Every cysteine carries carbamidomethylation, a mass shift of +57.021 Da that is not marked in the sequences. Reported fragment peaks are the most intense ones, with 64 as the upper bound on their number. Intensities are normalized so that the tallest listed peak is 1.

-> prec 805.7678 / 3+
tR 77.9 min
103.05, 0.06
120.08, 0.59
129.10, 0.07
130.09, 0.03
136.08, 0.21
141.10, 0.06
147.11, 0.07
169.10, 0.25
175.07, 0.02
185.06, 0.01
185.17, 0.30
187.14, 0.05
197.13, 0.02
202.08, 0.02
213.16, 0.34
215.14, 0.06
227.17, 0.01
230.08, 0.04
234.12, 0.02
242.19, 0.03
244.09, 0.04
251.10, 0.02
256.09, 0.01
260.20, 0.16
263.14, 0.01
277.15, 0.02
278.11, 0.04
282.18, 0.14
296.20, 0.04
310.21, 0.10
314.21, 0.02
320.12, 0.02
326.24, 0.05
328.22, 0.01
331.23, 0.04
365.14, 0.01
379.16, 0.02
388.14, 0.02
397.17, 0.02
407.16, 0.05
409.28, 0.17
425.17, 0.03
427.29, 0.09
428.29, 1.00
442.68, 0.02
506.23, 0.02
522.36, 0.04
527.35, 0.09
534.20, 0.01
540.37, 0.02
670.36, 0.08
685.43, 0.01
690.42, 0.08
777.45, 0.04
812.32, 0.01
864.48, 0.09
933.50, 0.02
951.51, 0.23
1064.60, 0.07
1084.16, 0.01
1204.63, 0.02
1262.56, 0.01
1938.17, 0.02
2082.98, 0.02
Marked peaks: y1 +K at 147.11, y2 +L at 260.20, y3 +A at 331.23, y4 +P at 428.29, y5 +V at 527.35, y6 +Y at 690.42, y7 +S at 777.45, y8 +S at 864.48, y9 +S at 951.51, y10 +L at 1064.60, b2 +VL at 213.16, b3 +L at 326.24, b4 +T at 427.29, b5 +I at 540.37, b11 at 1204.63, y1-H2O at 129.10, y1-NH3 at 130.09, y2-H2O at 242.19, y3-NH3 at 314.21, y9-H2O at 933.50, b4-H2O at 409.28, b5-H2O at 522.36, b6-H2O at 685.43, a2 at 185.17, int(PA-CO) at 141.10, int(PA) at 169.10, int(SS) at 175.07, int(LT-CO) at 187.14, int(VP) at 197.13, int(NS) at 202.08, int(LT) at 215.14, int(LL) at 227.17, int(DN) at 230.08, int(SY) at 251.10, int(YV) at 263.14, int(IY) at 277.15, int(YN) at 278.11, int(PAL) at 282.18, int(LLT-H2O) at 310.21, int(LLT) at 328.22, int(YNS) at 365.14, int(NSAD) at 388.14, int(SSSY) at 425.17, imm(F) at 120.08, imm(Y) at 136.08
What it could be:
  VLLTIYNSADNFLSSSYVPALK (prob. 99%)
Molecular formula: C112H175N25O34 | Mass error: +3.4 ppm | Cleavages seen: 15 of 21 | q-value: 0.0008 | Source protein: Glucose/galactose-binding lipoprotein (HMPREF9195_01199, A0AA87NS62) | Protein positions: 327-348 | Order taken from the database: V1-L2, Y6-N11

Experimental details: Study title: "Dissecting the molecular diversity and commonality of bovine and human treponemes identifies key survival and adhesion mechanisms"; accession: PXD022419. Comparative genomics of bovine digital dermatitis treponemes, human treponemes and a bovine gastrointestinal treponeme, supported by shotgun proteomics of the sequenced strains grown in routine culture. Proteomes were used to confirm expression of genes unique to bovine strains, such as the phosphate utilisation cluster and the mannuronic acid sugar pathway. Sample details: material: cell pellet. The peptides come from proteins digested with trypsin. The measurements were made on Q Exactive.